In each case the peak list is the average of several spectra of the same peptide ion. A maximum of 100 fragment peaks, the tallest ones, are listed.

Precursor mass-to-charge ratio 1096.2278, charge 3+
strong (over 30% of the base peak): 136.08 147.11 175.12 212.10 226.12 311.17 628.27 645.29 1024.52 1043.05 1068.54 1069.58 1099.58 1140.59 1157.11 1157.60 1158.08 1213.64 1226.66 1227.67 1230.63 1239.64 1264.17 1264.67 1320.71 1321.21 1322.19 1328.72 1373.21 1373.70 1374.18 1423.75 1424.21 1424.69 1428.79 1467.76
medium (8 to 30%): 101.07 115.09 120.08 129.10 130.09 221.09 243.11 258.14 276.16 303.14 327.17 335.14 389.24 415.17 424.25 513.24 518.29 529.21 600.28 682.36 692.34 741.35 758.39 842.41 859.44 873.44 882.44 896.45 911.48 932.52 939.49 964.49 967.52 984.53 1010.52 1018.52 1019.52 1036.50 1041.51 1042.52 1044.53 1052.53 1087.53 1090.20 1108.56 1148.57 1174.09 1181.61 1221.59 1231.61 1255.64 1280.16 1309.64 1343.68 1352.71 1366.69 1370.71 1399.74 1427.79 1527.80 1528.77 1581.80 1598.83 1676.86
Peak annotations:
1227.67,y11
1321.21,y25^2 13C
1264.67,y24^2 13C
1157.60,y22^2 13C
136.08,Imm-Y
1320.71,y25^2
1043.05,y20^2
1264.17,y24^2
1069.58,y9
147.11,y1
1157.11,y22^2
1158.08,y22^2 13C2
1213.64,y23^2
1328.72,y12
1467.76,y28-NH3^2
1099.58,y21^2
1598.83,y15
1399.74,y13
984.53,y28^3
1581.80,y15-NH3
129.10,y1-H2O
1527.80,y14
1427.79,y27^2
518.29,y4
101.07,Imm-Q
389.24,y3
415.17,b4-H2O
1148.57,y22-NH3^2
276.16,y2
221.09,b2
911.48,y17-H2O^2
1090.20,precursor-H2O^3
130.09,y1-NH3
932.52,y8
258.14,y2-H2O
1255.64,y24-NH3^2
Likeliest peptide: YGN[Deamidated]PN[Deamidated]VLTIDIGTSQLAQATSAHTTLVEIEK
Certainty: 0.60
Alternative assignments: YGNPN[Deamidated]VLTIDIGTSQ[Deamidated]LAQATSAHTTLVEIEK, 0.30
Source protein: Trimethylamine-N-oxide reductase 1 (torA, P33225)
Species: Escherichia coli

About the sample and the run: Sample from Escherichia coli. Dissociation method: HCD.